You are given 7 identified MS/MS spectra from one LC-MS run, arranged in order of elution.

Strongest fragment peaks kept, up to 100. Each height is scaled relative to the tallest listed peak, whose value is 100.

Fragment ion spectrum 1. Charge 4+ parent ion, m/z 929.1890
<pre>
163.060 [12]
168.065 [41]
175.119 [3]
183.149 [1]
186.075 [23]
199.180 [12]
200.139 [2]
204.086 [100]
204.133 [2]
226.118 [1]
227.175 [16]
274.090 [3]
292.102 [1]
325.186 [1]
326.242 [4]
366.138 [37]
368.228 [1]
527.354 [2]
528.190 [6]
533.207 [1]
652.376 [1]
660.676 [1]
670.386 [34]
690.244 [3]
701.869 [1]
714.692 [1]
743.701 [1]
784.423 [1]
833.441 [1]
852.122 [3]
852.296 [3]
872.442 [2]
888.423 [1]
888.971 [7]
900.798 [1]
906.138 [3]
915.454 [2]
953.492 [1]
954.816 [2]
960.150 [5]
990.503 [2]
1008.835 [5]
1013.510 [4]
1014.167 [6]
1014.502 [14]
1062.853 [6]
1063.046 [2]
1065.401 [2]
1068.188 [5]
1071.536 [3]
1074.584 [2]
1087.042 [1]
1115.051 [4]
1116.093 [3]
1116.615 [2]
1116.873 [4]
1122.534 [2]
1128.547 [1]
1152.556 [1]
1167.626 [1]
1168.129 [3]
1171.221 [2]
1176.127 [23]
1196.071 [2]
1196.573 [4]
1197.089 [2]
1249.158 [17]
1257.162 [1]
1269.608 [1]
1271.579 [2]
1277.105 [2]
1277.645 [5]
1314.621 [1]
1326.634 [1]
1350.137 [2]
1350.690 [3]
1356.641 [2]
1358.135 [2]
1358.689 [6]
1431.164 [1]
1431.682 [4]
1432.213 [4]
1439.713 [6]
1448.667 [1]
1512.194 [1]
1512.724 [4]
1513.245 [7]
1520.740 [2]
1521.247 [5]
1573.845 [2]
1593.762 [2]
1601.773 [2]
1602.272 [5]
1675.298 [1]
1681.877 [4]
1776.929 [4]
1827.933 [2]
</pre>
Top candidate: IIVPLNNRENISDPTSPLR carrying about 1566 Da of N-glycan of unsettled composition
Assignment confidence: 90%
Alternative assignments: n/a
Labelled peaks:
mz,ion
168.065,oxonium HexNAc-2H2O
175.119,y1
186.075,oxonium HexNAc-H2O
199.180,a2
204.086,oxonium HexNAc
227.175,b2
325.186,int(PLN)
326.242,b3
366.138,oxonium HexHexNAc
368.228,y3-NH3
528.190,oxonium Hex2HexNAc
652.376,y6-H2O
670.386,y6
784.423,Y1+++
852.122,Y2+++
872.442,y8
900.798,Y2+Fuc+++
906.138,Y3+++
960.150,Y4+++
1014.167,Y5+++
1014.502,Y5+++ iso1
1074.584,Y0++
1176.127,Y1++
1249.158,Y1+Fuc++
1350.690,Y2+Fuc++
1358.689,Y3++
1439.713,Y4++
1520.740,Y5++
1521.247,Y5++ iso1

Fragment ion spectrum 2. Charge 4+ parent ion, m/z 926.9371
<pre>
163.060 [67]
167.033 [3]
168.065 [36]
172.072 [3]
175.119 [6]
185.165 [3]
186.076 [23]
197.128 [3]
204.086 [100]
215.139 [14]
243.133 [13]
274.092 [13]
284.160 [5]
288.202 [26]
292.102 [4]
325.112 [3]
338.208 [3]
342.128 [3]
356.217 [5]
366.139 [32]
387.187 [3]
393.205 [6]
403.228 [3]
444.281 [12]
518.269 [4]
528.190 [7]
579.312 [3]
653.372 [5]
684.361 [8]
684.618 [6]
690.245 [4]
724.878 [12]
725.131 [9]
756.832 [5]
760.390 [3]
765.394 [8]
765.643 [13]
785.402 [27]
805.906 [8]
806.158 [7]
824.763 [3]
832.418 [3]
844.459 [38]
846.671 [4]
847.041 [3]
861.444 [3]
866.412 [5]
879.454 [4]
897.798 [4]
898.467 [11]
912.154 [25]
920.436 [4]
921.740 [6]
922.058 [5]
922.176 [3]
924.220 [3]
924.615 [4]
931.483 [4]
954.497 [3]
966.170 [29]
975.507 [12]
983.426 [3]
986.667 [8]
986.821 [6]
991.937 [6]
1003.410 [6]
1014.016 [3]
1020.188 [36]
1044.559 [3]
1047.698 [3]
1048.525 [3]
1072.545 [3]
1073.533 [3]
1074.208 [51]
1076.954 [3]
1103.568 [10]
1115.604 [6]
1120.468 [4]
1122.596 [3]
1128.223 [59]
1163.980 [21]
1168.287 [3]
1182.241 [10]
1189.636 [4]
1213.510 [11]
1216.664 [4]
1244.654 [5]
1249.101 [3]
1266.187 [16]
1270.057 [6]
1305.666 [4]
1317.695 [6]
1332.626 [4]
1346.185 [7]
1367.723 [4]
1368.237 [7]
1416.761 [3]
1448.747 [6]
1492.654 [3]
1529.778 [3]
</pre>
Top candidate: GNVISSHGNPILLNSSIPEDPSIK plus an N-glycan near 1216 Da; its composition is open
Assignment confidence: 90%
Alternative assignments: n/a
Labelled peaks:
mz,ion
168.065,oxonium HexNAc-2H2O
172.072,b2
186.076,oxonium HexNAc-H2O
204.086,oxonium HexNAc
342.128,int(PED)
366.139,oxonium HexHexNAc
393.205,y7++
444.281,y4
528.190,oxonium Hex2HexNAc
785.402,y7
866.412,b9
897.798,Y1+++
1014.016,b20-H2O++
1072.545,y10
1073.533,Y4+++
1189.636,b12
1244.654,Y0++
1346.185,Y1++
1416.761,b14

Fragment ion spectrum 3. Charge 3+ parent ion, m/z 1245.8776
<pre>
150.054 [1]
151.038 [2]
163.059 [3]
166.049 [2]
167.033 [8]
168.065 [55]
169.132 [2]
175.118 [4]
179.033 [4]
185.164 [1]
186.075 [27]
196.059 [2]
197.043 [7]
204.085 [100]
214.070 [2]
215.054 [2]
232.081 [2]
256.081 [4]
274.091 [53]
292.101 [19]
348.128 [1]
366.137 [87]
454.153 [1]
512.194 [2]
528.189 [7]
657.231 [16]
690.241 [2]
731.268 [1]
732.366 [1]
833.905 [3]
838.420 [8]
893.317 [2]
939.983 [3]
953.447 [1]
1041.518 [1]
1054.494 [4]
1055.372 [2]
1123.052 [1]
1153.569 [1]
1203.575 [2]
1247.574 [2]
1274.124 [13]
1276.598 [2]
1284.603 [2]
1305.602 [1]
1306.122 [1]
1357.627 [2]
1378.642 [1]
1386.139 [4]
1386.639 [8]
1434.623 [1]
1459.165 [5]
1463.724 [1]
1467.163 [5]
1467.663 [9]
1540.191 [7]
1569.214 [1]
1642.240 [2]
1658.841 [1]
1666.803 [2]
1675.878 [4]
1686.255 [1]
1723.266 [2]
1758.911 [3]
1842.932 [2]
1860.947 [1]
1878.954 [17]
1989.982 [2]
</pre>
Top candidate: VLPVN[Glycan:HexNAc4Hex5Fuc1NeuAc1]VTDYC[Carbamidomethyl]QLVR
Assignment confidence: 90%
Alternative assignments: n/a
PTMs: an N-glycan of composition HexNAc4Hex5Fuc1NeuAc1 on N5 and carbamidomethylation on C10 | Molecular formula: C153H251N25O79S | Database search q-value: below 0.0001 | Order not shown by the fragments: V1-L2, P3-N5, Y9-V13
Labelled peaks:
mz,ion
168.065,oxonium HexNAc-2H2O
175.118,y1
185.164,a2
186.075,oxonium HexNAc-H2O
204.085,oxonium HexNAc
274.091,oxonium NeuAc-H2O
292.101,oxonium NeuAc
366.137,oxonium HexHexNAc
512.194,oxonium HexHexNAcFuc
528.189,oxonium Hex2HexNAc
657.231,oxonium HexHexNAcNeuAc
732.366,y12++
838.420,y6
939.983,Y1++
953.447,y7
1041.518,Y2++
1054.494,y8
1153.569,y9
1203.575,Y4++
1284.603,Y5++
1463.724,y12
1675.878,Y0
1878.954,Y1

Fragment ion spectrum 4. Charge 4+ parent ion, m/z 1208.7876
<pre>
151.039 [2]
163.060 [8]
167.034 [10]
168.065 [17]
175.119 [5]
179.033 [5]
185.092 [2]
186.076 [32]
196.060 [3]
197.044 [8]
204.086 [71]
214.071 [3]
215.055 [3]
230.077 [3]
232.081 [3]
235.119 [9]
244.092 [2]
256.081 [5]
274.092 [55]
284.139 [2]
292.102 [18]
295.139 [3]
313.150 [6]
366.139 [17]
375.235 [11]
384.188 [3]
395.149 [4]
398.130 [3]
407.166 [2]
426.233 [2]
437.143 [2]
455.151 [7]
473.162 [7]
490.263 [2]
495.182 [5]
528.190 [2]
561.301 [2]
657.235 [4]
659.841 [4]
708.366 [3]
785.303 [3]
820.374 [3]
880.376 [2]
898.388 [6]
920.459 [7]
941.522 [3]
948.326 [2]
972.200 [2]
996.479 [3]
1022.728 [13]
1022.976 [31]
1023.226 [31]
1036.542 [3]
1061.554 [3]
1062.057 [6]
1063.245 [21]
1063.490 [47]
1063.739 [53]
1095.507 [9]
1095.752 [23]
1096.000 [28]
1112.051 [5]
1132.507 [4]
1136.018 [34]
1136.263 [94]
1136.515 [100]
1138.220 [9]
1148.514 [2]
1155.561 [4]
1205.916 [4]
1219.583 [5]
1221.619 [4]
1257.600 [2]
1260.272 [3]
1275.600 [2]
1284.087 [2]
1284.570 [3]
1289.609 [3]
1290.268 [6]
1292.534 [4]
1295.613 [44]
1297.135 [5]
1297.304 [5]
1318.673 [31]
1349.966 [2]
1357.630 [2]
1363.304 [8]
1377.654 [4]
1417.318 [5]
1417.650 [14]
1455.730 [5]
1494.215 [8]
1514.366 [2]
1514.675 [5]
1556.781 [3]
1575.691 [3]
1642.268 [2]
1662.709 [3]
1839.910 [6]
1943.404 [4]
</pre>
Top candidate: GGDGGEPSQLPHC[Carbamidomethyl]PSVSPSAQPWTHPGQSQLFADLSR + O-linked sugar of composition HexNAc1Hex1NeuAc2 (+947.323 Da) (site open)
Assignment confidence: 90%
Alternative assignments: n/a
Labelled peaks:
mz,ion
168.065,oxonium HexNAc-2H2O
175.119,y1
185.092,int(PS)
186.076,oxonium HexNAc-H2O
204.086,oxonium HexNAc
230.077,b3
235.119,int(PH)
244.092,int(GGE)
274.092,oxonium NeuAc-H2O
284.139,int(PW)
292.102,oxonium NeuAc
295.139,int(PSQ-H2O)
313.150,int(PSQ)
366.139,oxonium HexHexNAc
375.235,y3
384.188,int(PSAQ)
395.149,int(PHC[Carbamidomethyl])
426.233,int(PSQL)
455.151,b6-H2O
473.162,b6
490.263,y4
561.301,y5
657.235,oxonium HexHexNAcNeuAc
659.841,y12++
708.366,y6
785.303,b9
898.388,b10
920.459,y16++
996.479,y27+++
1022.728,Y1++++
1022.976,Y1++++ iso1
1023.226,Y1++++ iso2
1036.542,y9
1112.051,y20++
1132.507,b12
1138.220,y31+++
1155.561,y21++
1221.619,y11
1257.600,y35+++
1292.534,b13
1295.613,Y0+++
1297.135,y24++
1318.673,y12
1363.304,Y1+++
1455.730,y13
1494.215,y27++
1556.781,y14
1575.691,b16
1662.709,b17
1839.910,y16

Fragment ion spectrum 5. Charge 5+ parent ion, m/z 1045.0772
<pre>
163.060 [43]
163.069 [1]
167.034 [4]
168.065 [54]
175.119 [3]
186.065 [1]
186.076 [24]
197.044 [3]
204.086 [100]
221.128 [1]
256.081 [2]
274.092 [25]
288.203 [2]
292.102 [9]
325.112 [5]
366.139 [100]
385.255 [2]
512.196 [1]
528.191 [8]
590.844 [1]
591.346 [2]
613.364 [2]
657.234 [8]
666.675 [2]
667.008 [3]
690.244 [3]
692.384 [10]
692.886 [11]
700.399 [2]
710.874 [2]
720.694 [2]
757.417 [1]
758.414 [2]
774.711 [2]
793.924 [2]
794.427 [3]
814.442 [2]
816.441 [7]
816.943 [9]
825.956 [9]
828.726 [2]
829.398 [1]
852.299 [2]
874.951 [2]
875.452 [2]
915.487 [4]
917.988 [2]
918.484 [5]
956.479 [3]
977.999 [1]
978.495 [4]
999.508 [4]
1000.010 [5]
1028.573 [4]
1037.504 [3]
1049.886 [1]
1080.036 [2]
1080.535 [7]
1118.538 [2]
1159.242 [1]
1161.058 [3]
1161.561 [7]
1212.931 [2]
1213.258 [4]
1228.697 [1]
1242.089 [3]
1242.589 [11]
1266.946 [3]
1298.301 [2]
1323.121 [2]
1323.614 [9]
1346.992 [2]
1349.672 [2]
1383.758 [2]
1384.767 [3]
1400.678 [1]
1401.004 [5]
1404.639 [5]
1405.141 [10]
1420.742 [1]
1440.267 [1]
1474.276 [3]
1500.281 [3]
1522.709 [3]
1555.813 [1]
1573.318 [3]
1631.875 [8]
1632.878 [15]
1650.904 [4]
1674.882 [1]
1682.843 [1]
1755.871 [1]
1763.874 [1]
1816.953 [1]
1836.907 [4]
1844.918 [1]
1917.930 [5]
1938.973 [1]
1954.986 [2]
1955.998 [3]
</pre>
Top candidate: RSN[Glycan:HexNAc5Hex6Fuc1NeuAc1]YTPITNVPPEVTVLTNSPVELR
Assignment confidence: 90%
Alternative assignments: n/a
PTMs: an N-glycan of composition HexNAc5Hex6Fuc1NeuAc1 on N3 | Molecular formula: C216H354N40O107 | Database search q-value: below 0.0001 | Order not shown by the fragments: R1-V10, P11-V14, T15-V16, P21-E23
Labelled peaks:
mz,ion
168.065,oxonium HexNAc-2H2O
175.119,y1
186.076,oxonium HexNAc-H2O
204.086,oxonium HexNAc
274.092,oxonium NeuAc-H2O
288.203,y2
292.102,oxonium NeuAc
366.139,oxonium HexHexNAc
512.196,oxonium HexHexNAcFuc
528.191,oxonium Hex2HexNAc
613.364,y5
657.234,oxonium HexHexNAcNeuAc
700.399,y6
814.442,y7
816.943,y15-H2O++
825.956,y15++
915.487,y8
1028.573,y9
1228.697,y11
1500.281,Y1++
1573.318,Y1+Fuc++
1650.904,y15
1682.843,Y3++
1763.874,Y4++
1844.918,Y5++

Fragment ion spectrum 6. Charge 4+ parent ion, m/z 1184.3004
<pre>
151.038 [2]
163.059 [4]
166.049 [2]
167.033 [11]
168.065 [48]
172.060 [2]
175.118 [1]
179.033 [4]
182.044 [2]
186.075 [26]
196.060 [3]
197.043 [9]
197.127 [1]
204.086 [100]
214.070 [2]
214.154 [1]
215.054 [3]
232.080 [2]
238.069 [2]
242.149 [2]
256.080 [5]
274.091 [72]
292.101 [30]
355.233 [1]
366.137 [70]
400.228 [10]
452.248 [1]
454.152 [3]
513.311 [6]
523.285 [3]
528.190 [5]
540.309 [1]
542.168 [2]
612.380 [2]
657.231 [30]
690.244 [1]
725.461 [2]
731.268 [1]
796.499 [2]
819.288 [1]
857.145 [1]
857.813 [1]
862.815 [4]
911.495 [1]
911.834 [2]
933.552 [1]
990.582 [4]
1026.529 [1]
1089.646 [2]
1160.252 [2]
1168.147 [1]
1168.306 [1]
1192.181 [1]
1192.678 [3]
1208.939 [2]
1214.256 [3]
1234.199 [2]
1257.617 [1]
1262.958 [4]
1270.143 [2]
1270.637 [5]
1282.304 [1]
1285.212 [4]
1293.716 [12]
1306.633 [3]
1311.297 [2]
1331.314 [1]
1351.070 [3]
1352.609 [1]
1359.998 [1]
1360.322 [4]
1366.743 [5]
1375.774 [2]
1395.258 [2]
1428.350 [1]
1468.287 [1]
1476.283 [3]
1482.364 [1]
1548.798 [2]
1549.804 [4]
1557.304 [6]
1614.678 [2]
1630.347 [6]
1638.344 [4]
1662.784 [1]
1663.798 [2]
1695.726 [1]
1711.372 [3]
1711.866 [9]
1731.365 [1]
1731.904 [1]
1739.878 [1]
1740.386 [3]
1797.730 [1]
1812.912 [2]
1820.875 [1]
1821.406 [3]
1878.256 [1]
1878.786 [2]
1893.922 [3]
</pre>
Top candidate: QLINALQIN[Glycan:HexNAc4Hex5Fuc1NeuAc2]NTAVGHALVLPAGR
Assignment confidence: 90%
Alternative assignments: n/a
PTMs: an N-glycan of composition HexNAc4Hex5Fuc1NeuAc2 on N9 | Molecular formula: C195H325N39O95 | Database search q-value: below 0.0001 | Order not shown by the fragments: Q1-L2, N4-A5, L6-N9, N10-A12, P20-G22
Labelled peaks:
mz,ion
168.065,oxonium HexNAc-2H2O
175.118,y1
186.075,oxonium HexNAc-H2O
204.086,oxonium HexNAc
214.154,a2
242.149,b2
274.091,oxonium NeuAc-H2O
292.101,oxonium NeuAc
355.233,b3
366.137,oxonium HexHexNAc
400.228,y4
452.248,b4-NH3
513.311,y5
523.285,b5-NH3
528.190,oxonium Hex2HexNAc
540.309,b5
612.380,y6
657.231,oxonium HexHexNAcNeuAc
725.461,y7
796.499,y8
862.815,Y1+++
911.495,Y1+Fuc+++
911.834,Y1+Fuc+++ iso1
933.552,y9
990.582,y10
1089.646,y11
1192.181,Y0++
1192.678,Y0++ iso1
1293.716,Y1++
1366.743,Y1+Fuc++
1375.774,y14
1395.258,Y2++
1468.287,Y2+Fuc++
1476.283,Y3++
1557.304,Y4++
1638.344,Y5++

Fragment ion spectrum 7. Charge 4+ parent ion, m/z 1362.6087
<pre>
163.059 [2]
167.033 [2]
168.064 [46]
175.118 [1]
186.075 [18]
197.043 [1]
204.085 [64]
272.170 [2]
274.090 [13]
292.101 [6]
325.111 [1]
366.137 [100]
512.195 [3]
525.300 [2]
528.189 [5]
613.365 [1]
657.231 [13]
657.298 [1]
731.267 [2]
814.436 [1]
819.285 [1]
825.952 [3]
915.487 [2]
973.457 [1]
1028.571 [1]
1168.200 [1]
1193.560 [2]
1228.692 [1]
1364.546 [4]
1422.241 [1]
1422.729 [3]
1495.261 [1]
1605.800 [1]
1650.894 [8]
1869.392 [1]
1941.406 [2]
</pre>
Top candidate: SNYTPITNVPPEVTVLTNSPVELR with an N-glycan of about 2807 Da, composition not settled
Assignment confidence: 90%
Alternative assignments: n/a
Labelled peaks:
mz,ion
168.064,oxonium HexNAc-2H2O
175.118,y1
186.075,oxonium HexNAc-H2O
204.085,oxonium HexNAc
366.137,oxonium HexHexNAc
512.195,oxonium HexHexNAcFuc
525.300,int(PITNV)
528.189,oxonium Hex2HexNAc
613.365,y5
814.436,y7
825.952,y15++
915.487,y8
973.457,b9-NH3
1028.571,y9
1228.692,y11
1422.241,Y1++
1495.261,Y1+Fuc++
1650.894,y15

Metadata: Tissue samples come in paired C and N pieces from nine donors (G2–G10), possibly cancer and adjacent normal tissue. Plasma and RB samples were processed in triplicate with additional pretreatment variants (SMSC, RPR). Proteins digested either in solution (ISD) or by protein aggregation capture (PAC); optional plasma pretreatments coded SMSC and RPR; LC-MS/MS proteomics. Protein digestion was performed with trypsin. Precursors were fragmented using HCD.